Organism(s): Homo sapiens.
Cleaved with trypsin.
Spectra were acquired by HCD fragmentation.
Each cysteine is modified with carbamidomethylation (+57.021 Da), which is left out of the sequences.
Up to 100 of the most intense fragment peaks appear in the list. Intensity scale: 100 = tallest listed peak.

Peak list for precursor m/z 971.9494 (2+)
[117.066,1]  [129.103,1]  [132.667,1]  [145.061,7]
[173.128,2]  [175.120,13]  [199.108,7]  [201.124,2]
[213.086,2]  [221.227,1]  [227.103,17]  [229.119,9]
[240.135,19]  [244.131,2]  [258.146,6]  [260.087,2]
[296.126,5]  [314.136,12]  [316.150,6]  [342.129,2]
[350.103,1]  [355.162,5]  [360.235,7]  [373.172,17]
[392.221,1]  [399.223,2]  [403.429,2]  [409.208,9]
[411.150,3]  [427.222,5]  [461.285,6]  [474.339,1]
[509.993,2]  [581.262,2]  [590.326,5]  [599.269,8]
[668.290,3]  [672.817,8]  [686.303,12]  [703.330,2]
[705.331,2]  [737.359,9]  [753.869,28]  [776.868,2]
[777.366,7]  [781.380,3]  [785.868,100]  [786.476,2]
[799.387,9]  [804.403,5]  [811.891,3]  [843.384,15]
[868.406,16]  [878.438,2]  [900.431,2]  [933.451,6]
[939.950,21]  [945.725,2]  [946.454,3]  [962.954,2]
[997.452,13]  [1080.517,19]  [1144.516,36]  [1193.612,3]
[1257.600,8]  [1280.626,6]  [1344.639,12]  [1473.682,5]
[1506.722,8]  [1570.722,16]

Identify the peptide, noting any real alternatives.
GSLDPESIFEMM(ox)ETGKR (0.95)

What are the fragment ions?
117.066 -> a2, 145.061 -> b2, 173.128 -> internal SL-CO, 175.120 -> y1, 199.108 -> internal PE-CO, 201.124 -> internal SL, 213.086 -> internal DP, 227.103 -> internal PE, 229.119 -> internal LD, 240.135 -> b3-H2O, 258.146 -> b3, 296.126 -> internal PES-H2O, 314.136 -> internal PES, 316.150 -> internal SLD, 342.129 -> internal DPE, 355.162 -> b4-H2O, 360.235 -> y3, 373.172 -> b4, 427.222 -> internal PESI, 461.285 -> y4, 581.262 -> b6-H2O, 590.326 -> y5, 599.269 -> b6, 668.290 -> b7-H2O, 672.817 -> y11 2+, 686.303 -> b7, 703.330 -> internal PESIFE, 737.359 -> y6, 753.869 -> y13-CH4SO 2+, 776.868 -> y13-H2O 2+, 777.366 -> y13-NH3 2+, 781.380 -> b8-H2O, 785.868 -> y13 2+, 799.387 -> b8, 804.403 -> y7-CH4SO, 843.384 -> y14 2+, 868.406 -> y7, 933.451 -> y8-CH4SO, 939.950 -> precursor-CH4SO 2+, 946.454 -> b9, 962.954 -> precursor-H2O 2+, 997.452 -> y8, 1080.517 -> y9-CH4SO, 1144.516 -> y9, 1257.600 -> y10, 1344.639 -> y11, 1473.682 -> y12, 1506.722 -> y13-CH4SO, 1570.722 -> y13

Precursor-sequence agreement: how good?
The error is +1.6 ppm relative to the theoretical m/z of 971.9479.

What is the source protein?
Exosome complex component RRP42 (EXOSC7, Q15024), residues 245 to 261.